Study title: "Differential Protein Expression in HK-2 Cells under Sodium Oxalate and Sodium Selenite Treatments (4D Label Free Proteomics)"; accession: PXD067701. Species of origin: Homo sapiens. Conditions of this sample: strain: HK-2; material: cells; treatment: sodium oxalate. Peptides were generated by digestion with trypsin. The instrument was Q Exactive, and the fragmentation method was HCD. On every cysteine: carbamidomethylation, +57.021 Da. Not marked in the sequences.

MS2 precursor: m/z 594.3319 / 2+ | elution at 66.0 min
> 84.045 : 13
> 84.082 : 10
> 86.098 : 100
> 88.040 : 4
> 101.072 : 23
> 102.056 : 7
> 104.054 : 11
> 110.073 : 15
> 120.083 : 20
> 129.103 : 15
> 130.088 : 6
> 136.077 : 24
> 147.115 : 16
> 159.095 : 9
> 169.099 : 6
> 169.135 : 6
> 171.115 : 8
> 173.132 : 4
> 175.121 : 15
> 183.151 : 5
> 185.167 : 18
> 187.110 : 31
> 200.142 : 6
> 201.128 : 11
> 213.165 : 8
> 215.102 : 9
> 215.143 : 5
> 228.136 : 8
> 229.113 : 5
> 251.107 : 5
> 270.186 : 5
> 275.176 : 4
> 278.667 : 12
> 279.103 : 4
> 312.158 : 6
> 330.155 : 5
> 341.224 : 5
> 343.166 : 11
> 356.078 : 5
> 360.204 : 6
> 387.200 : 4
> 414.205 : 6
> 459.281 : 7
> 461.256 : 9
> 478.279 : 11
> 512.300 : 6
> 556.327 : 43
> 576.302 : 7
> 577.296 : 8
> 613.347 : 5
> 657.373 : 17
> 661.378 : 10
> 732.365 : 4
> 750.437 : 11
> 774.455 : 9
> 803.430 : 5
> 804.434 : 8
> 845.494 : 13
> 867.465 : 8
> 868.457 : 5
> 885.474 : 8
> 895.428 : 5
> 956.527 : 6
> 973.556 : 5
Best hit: DVQALSLWQK (firm, 99%)
Mods: none
Elemental formula: C54H86N14O16
Error: +12.3 ppm
Cleavages seen: 7 of 9
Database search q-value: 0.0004
Protein match: Probable arginine--tRNA ligase, mitochondrial (RARS2, Q5T160)
Taxon: Homo sapiens
Peptide ends: one end was not made by the enzyme
Order not fixed by the main ion series: D1-V2, S6-L7
Peak annotations:
84.05  Q-NH3 immonium
84.08  K-NH3 immonium
86.10  L/I immonium
88.04  a1
101.07  Q immonium
129.10  y1-H2O
130.09  y1-NH3
147.12  y1
159.10  W immonium
187.11  a2
215.10  b2
275.18  y2
343.17  b3
414.21  b4
461.26  y3
478.28  y8-H2O 2+
556.33  y4-H2O
661.38  y5
774.46  y6
845.49  y7
956.53  y8-NH3
973.56  y8